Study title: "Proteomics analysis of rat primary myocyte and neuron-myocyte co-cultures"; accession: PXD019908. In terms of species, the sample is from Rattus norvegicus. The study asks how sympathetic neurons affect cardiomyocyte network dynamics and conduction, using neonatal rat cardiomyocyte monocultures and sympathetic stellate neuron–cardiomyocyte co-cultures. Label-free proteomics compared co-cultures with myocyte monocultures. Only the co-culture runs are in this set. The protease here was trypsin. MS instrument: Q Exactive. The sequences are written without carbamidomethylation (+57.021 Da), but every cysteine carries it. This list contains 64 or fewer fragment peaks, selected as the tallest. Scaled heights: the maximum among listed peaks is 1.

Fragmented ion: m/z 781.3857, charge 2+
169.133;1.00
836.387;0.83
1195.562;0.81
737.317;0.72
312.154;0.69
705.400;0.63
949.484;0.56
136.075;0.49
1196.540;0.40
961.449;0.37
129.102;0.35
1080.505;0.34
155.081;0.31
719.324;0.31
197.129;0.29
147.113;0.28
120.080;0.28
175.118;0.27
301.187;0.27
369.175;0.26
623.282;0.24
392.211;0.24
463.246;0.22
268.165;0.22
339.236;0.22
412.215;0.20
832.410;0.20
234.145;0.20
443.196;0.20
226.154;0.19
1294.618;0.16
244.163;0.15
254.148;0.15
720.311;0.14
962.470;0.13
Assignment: LGPVDMLVNCAGTSK
Reliability: 99%
PTMs: only the fixed ones
Calculated mass: 1560.7640 Da
Share of listed intensity explained: 69%
Backbone bonds with an ion: 11 of 14
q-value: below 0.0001
Organism: Rattus norvegicus
Precursor neutral mass: 1560.757 Da
Residues whose order the peaks leave open: L1-P3, G12-T13
Peaks accounted for: 129.102 y1-H2O, 147.113 y1, 155.081 GP internal, 169.133 PV-CO internal, 197.129 PV internal, 234.145 y2, 254.148 GPV internal, 268.165 b3, 312.154 PVD internal, 369.175 GPVD internal, 392.211 y4, 443.196 PVDM internal, 463.246 y5, 623.282 y6, 719.324 y7-H2O, 720.311 y7-NH3, 737.317 y7, 836.387 y8, 949.484 y9, 1080.505 y10, 1195.562 y11, 1294.618 y12